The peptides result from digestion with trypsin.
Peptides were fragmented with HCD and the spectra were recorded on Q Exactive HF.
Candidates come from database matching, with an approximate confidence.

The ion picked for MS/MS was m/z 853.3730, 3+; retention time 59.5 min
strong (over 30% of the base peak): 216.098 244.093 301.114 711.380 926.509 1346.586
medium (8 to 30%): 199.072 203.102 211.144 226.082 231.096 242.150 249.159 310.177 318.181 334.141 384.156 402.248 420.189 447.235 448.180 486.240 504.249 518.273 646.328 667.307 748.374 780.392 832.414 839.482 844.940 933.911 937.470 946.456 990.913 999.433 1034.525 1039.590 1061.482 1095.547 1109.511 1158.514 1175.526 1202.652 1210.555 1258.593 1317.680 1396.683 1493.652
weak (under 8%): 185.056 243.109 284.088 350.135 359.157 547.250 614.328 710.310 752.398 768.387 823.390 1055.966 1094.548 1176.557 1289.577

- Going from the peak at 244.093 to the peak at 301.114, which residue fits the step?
  The residue matching the gap of 57.021 is glycine (G), residue mass 57.021.

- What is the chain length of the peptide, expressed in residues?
  Peptide length = 21 residues.

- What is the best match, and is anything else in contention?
  NEGFIMMNQFGNNDNWQAHYK, very high, 99%

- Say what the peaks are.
  - a2, 216.098
- b2-H2O, 226.082
- int NQ, 243.109
- b2, 244.093
- b3-NH3, 284.088
- b3, 301.114
- y2, 310.177
- int GFI, 318.181
- int EGF, 334.141
- a4, 420.189
- y3, 447.235
- b4, 448.180
- y4, 518.273
- y5, 646.328
- y6, 832.414
- y15^2+, 933.911
- y7, 946.456
- y16-NH3^2+, 990.913
- y16^2+, 999.433
- y17^2+, 1055.966
- y8, 1061.482
- y9-NH3, 1158.514
- y9, 1175.526
- y10, 1289.577
- y11, 1346.586
- y12, 1493.652
Probable second peptide in the scan: LGAFDYISKPPDLNR/2 at m/z 853.45, with b3 242.150, y3 402.248, b5 504.249, y5 614.328, b6 667.307, y6 711.380, b7 780.392, y8 926.509, y9 1039.590, y10 1202.652, y11 1317.680